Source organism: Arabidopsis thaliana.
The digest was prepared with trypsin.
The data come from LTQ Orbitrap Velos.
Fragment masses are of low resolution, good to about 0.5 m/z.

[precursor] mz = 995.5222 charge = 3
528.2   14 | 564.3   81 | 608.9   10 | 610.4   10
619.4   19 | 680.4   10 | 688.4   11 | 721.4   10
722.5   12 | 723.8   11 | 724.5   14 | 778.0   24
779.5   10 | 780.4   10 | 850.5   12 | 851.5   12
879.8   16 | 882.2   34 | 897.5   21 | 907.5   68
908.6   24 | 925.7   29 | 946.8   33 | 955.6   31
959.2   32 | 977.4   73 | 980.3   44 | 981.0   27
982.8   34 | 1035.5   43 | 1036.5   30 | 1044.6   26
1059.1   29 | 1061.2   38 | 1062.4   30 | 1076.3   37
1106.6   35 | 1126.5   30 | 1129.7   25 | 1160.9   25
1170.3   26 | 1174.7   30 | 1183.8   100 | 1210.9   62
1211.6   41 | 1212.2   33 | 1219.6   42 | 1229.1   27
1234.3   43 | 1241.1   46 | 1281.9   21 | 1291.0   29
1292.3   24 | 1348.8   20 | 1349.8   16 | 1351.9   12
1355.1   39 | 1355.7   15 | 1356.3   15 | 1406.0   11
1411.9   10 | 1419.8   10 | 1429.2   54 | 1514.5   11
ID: KFETLS(fo)YLPDLSDVELAKEVDYLLR - fair, 70%; KFETLSYLPDLS(fo)DVELAKEVDYLLR - speculative, 10%
The peaks do not settle the modification site.
Annotated peaks for the first candidate:
528.2   14 "?" | 564.3   81 "y4" | 608.9   10 "?" | 610.4   10 "y10++"
619.4   19 "b5" | 680.4   10 "?" | 688.4   11 "?" | 721.4   10 "?"
722.5   12 "?" | 723.8   11 "?" | 724.5   14 "y12++" | 778.0   24 "?"
779.5   10 "?" | 780.4   10 "?" | 850.5   12 "?" | 851.5   12 "?"
879.8   16 "?" | 882.2   34 "y15++" | 897.5   21 "b7" | 907.5   68 "y7"
908.6   24 "y7 isotope" | 925.7   29 "?" | 946.8   33 "?" | 955.6   31 "?"
959.2   32 "?" | 977.4   73 "?" | 980.3   44 "?" | 981.0   27 "?"
982.8   34 "?" | 1035.5   43 "y8" | 1036.5   30 "y8 isotope" | 1044.6   26 "y18++"
1059.1   29 "?" | 1061.2   38 "?" | 1062.4   30 "?" | 1076.3   37 "?"
1106.6   35 "y9" | 1126.5   30 "y19++" | 1129.7   25 "?" | 1160.9   25 "?"
1170.3   26 "?" | 1174.7   30 "?" | 1183.8   100 "y20++" | 1210.9   62 "b21++"
1211.6   41 "?" | 1212.2   33 "?" | 1219.6   42 "y10" | 1229.1   27 "?"
1234.3   43 "?" | 1241.1   46 "?" | 1281.9   21 "?" | 1291.0   29 "y22++"
1292.3   24 "?" | 1348.8   20 "y11" | 1349.8   16 "y11 isotope" | 1351.9   12 "?"
1355.1   39 "y23++" | 1355.7   15 "?" | 1356.3   15 "?" | 1406.0   11 "b24++"
1411.9   10 "?" | 1419.8   10 "?" | 1429.2   54 "y24++" | 1514.5   11 "?"